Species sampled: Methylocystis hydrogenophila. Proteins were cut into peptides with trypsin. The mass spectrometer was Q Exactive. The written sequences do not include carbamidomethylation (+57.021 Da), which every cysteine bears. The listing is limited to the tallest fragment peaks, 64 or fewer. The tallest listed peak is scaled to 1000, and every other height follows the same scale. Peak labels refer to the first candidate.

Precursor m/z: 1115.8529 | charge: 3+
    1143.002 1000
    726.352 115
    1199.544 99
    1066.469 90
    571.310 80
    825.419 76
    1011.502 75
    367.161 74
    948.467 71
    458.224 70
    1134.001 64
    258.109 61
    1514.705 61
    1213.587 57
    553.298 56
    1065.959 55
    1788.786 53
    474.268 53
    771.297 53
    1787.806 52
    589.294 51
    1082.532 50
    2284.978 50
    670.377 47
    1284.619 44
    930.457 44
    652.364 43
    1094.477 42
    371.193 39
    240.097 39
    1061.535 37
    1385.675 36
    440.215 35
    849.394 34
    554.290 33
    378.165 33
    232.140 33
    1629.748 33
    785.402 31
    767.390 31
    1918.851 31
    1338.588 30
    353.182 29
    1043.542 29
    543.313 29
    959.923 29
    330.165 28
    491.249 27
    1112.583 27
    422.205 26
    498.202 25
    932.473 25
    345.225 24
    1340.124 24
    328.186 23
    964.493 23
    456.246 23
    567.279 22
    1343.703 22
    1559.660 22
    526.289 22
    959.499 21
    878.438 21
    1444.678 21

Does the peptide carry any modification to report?
None.

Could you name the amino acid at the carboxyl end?
The residue is arginine (R).

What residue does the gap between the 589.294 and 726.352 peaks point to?
A gap of 137.058 fits histidine (H), residue mass 137.059.

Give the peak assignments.
232.140  y2
345.225  y3
474.268  y4
589.294  y5
726.352  y6
825.419  y7
1011.502  y8
1082.532  y9
1213.587  y10
1284.619  y11
1385.675  y12
1514.705  y13
1629.748  y14
1787.806  y16
1918.851  y17
959.923  y17^2
1065.959  y19^2
1094.477  y20^2
2284.978  y21
1143.002  y21^2
1199.544  y22^2
1338.588  y24^2
1444.678  y26^2
330.165  b3
458.224  b4
571.310  b5
670.377  b6
785.402  b7
948.467  b8
1134.001  y21-H2O^2
440.215  b4-H2O
553.298  b5-H2O
554.290  b5-NH3
652.364  b6-H2O
767.390  b7-H2O
930.457  b8-H2O
1043.542  b9-H2O
543.313  a5
240.097  int(EQ-H2O)
258.109  int(EQ)
328.186  int(LVD)
353.182  int(IEQ-H2O)
367.161  int(PGPD)
371.193  int(IEQ)
378.165  int(VDY)
456.246  int(QLVD)
491.249  int(LVDY)
498.202  int(PGPDM)
1066.469  y19^2 M+1

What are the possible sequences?
  SIEQLVDYIPGPDMGTDETAMAWVHDEIGR [0.99]

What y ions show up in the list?
y2, y3, y4, y5, y6, y7, y8, y9, y10, y11, y12, y13, y14, y16, y17, y19, y20, y21, y22, y24 and y26.

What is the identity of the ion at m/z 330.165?
Ion b3 is the peak at m/z 330.165: the first 3 residues (SIE), charge 1+.

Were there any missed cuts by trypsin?
The peptide contains none.

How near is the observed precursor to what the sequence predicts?
Against the calculated m/z of 1115.8516, the error is +1.2 ppm.